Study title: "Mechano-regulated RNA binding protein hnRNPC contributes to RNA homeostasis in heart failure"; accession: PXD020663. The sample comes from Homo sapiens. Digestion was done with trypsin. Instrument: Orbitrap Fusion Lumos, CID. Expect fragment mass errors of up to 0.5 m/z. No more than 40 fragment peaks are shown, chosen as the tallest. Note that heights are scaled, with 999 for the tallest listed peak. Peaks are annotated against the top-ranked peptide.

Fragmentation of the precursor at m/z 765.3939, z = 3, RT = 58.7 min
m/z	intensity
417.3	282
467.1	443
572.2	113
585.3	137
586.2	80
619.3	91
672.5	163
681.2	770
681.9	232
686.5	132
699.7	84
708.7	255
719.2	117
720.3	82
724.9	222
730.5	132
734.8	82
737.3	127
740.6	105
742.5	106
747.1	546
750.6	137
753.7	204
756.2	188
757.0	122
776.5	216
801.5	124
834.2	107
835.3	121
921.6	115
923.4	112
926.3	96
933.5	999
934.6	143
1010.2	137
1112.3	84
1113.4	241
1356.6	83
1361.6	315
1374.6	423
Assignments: b3 (619.3) | y12 2+ (681.2) | b10 2+ (686.5) | y7 (776.5) | b5 (834.2) | y8 (923.4) | b6 (933.5) | b6 M+1 (934.6) | b16 2+ (1010.2) | y12 (1361.6)
Match: [TMTpro]-GQETNVPLNNFSADQVTR (confidence 90%)
PTMs: a TMTpro tag on the N-terminus
Elemental formula: C91[13C]7H157N27[15N]2O34
Calculated mass: 2293.1623 Da
Mass error: -1.1 ppm
Intensity explained: 37%
Backbone bonds with an ion: 6 of 17
Precursor neutral mass: 2293.160 Da
Order taken from the database: G1-E3, T4-N5, P7-N10, S12-V16, T17-R18